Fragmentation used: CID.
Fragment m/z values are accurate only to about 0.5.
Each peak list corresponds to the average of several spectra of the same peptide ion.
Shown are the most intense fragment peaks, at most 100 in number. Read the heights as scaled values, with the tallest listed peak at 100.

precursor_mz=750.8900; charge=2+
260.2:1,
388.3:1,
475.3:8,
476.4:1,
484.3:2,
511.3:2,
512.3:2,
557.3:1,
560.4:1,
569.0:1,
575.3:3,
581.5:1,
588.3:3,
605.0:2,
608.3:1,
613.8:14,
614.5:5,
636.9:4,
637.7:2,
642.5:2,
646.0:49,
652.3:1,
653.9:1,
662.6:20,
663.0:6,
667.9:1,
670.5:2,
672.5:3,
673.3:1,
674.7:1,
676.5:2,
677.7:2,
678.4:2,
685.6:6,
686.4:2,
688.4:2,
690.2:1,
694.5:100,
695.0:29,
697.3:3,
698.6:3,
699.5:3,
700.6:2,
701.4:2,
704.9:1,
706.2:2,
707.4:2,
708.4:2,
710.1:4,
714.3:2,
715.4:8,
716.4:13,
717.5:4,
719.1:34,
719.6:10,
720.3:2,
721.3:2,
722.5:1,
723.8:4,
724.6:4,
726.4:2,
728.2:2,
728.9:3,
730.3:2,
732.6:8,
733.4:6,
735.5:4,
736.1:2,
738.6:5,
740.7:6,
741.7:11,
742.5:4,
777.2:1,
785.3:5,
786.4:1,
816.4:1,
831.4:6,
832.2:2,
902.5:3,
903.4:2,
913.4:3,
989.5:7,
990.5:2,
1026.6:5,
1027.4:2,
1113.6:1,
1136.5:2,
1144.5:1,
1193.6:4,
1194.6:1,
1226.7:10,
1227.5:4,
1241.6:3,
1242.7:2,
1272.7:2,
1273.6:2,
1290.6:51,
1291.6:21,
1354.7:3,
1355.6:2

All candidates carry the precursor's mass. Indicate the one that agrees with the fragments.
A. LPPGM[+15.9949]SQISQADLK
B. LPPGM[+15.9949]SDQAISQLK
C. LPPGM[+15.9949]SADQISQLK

Option C. b and y ions matched to peaks: 12 for A, 19 for B and 22 for C.

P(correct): 0.99
Assignments: y4 (475.3); y5 (588.3); y6 (716.4); y7 (831.4); y8 (902.5); y9 (989.5); y11 (1193.6); y12 (1290.6); y12²⁺ (646.0); y13²⁺ (694.5); b5 (512.3); b8 (785.3); b9 (913.4); b10 (1026.6); b12 (1241.6); b13 (1354.7); precursor-H2O²⁺ (741.7); y4+i (476.4); y6+i (717.5); b8+i (786.4); y8+i (903.4); y9+i (990.5); b10+i (1027.4); y11+i (1194.6); b12+i (1242.7); y12+i (1291.6); b13+i (1355.6)